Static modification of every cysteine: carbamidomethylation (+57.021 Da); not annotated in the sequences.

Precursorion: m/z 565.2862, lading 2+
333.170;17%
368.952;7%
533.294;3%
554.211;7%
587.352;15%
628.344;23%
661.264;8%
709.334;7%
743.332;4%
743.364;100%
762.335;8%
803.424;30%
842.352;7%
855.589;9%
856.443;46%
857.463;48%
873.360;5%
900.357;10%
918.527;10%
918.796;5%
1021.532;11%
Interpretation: SWIDGGLEPR, probability 90%
Theoretical neutral mass: 1128.5564 Da; Precursor error: +1.3 ppm; Explained intensity: 44%; Backbone bonds with an ion: 3 of 9; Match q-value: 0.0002; Protein match: Methionine--tRNA ligase (metG, A5FLM7); Protein's organism: Flavobacterium johnsoniae
Identified fragments: 628.344: y6+ | 743.364: y7+ +D | 856.443: y8+ +I

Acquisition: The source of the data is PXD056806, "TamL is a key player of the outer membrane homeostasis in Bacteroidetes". Sample source (organism): Flavobacterium johnsoniae. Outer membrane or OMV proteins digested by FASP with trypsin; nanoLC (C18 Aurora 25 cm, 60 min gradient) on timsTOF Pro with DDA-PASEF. Recorded for this sample: medium: CYE medium. Digestion was done with trypsin. The instrument used was timsTOF Pro.